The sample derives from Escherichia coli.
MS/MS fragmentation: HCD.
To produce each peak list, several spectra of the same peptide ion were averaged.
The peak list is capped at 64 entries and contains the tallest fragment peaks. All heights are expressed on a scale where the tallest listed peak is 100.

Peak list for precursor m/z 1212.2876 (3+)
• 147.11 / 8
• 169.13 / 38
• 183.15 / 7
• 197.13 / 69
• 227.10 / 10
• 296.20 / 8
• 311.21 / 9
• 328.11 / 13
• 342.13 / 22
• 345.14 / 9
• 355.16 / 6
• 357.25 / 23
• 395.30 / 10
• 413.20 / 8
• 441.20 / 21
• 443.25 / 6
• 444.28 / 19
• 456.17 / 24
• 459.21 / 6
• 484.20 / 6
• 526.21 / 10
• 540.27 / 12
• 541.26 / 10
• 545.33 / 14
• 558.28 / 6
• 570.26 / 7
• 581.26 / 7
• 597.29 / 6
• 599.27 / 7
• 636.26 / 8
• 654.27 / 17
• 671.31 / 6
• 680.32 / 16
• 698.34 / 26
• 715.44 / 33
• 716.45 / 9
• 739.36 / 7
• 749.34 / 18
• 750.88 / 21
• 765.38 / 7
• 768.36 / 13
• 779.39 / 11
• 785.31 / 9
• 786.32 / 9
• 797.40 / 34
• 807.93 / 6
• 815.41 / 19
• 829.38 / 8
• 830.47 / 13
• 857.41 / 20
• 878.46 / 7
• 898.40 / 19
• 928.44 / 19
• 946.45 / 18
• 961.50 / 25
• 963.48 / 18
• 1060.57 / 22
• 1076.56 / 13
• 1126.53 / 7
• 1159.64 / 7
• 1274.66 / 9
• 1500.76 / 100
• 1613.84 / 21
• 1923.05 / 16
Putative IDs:
- VTLEDGTVMPTPDDQLPVILPEDVVMDGITSPIK	almost certain
Calculated mass: 3633.8409 Da
Explained intensity: 72%
Protein's organism: Escherichia coli
Peak labels: 147.11 y(1), 357.25 y(3), 444.28 y(4), 545.33 y(5), 715.44 y(7), 830.47 y(8), 961.50 y(9), 1060.57 y(10), 1159.64 y(11), 1274.66 y(12), 1500.76 y(14), 750.88 y(14)(2+), 1613.84 y(15), 1923.05 y(18), 443.25 b(4), 558.28 b(5), 815.41 b(8), 946.45 b(9), 296.20 b(3)-18, 540.27 b(5)-18, 597.29 b(6)-18, 698.34 b(7)-18, 797.40 b(8)-18, 928.44 b(9)-18, 169.13 PV-28 internal, 197.13 PV internal, 227.10 PE internal, 328.11 PDD internal, 342.13 PED internal, 441.20 PEDV internal, 456.17 PDDQ internal, 459.21 TLED internal, 526.21 PTPDD internal, 654.27 PTPDDQ internal, 671.31 PEDVVM internal, 716.45 y(7) M+1